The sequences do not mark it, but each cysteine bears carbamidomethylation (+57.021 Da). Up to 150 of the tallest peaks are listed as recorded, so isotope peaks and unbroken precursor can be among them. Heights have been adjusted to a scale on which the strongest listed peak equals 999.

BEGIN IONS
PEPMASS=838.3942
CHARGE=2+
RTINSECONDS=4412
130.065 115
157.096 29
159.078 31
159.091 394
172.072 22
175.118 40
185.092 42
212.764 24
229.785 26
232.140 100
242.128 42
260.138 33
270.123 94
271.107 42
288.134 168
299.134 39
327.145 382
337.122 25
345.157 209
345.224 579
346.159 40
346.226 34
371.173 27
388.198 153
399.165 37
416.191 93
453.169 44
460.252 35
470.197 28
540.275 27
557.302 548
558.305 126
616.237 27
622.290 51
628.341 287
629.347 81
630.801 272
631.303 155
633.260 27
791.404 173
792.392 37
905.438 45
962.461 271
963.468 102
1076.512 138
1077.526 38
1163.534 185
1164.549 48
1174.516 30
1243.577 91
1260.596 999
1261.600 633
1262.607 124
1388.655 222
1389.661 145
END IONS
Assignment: WTGAPSNGNYAPDLGR [0.99]
PTMs: none
Calculated monoisotopic mass: 1674.7750 Da
Protein match: Flagellar associated protein (CHLRE_02g077750v5, A0A2K3E094)
Location: 661-676
Species: Chlamydomonas reinhardtii
Stretches of unproven order: W1-T2
Assigned peaks:
175.118	y(1)
232.140	y(2)
345.224	y(3)
460.252	y(4)
557.302	y(5)
628.341	y(6)
791.404	y(7)
905.438	y(8)
962.461	y(9)
1076.512	y(10)
1163.534	y(11)
1260.596	y(12)
630.801	y(12) 2+
1388.655	y(14)
288.134	b(2)
345.157	b(3)
416.191	b(4)
540.275	y(5)-NH3
1243.577	y(12)-NH3
622.290	y(12)-NH3 2+
270.123	b(2)-H2O
327.145	b(3)-H2O
260.138	a(2)
388.198	a(4)
157.096	int PS-CO
172.072	int NG
185.092	int PS
299.134	int PSN
470.197	int PSNGN
633.260	int PSNGNY
159.091	imm(W)
346.159	b(3) M+1
346.226	y(3) M+1
558.305	y(5) M+1
629.347	y(6) M+1
631.303	y(12) 2+ M+1
963.468	y(9) M+1
1261.600	y(12) M+1
1262.607	y(12) M+2
1389.661	y(14) M+1

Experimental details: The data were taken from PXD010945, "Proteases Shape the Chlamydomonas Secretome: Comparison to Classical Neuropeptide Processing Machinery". The sample under study is from Chlamydomonas reinhardtii. Recorded for this sample: material: soluble secretome of mating gametes; extract: SDS-PAGE gel slice, tryptic digest. The proteins had been digested by trypsin. Instrument: Orbitrap Fusion.